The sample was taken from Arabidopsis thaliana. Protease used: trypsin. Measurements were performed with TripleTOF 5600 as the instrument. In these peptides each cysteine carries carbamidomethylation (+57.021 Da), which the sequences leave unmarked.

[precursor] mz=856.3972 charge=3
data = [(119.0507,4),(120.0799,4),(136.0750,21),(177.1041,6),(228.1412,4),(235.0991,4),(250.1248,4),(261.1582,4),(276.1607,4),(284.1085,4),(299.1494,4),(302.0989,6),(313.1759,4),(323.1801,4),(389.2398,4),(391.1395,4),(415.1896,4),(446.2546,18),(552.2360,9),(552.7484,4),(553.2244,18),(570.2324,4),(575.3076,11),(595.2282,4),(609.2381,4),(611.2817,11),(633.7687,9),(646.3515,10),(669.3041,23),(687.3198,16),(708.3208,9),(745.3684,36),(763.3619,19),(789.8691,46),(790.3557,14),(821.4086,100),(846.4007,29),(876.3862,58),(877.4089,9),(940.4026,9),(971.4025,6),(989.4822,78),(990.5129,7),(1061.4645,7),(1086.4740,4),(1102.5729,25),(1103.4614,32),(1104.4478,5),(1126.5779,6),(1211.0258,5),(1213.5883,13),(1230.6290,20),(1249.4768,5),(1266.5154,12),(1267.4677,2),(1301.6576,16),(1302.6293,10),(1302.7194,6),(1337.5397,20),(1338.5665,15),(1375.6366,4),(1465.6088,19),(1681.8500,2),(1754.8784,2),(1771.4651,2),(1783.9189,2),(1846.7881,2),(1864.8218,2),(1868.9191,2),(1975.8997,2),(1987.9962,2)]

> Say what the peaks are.
mz,ion
136.0750,Y immonium
276.1607,y2+
302.0989,int. DDA
389.2398,y3+
446.2546,y4+
552.2360,b10++
575.3076,y5+
633.7687,b11++
646.3515,y6+
789.8691,b14++
846.4007,b15++
876.3862,y8+
940.4026,b9+
989.4822,y9+
1061.4645,b19++
1102.5729,y10+
1103.4614,b10+
1211.0258,b22++
1213.5883,y11-NH3+
1230.6290,y11+
1249.4768,b11-NH3+
1266.5154,b11+
1301.6576,y12+
1337.5397,b12+
1465.6088,b13+

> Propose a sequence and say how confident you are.
NLGHTGDMNYYAQLIDDAEGLEK
Match confidence: 0.99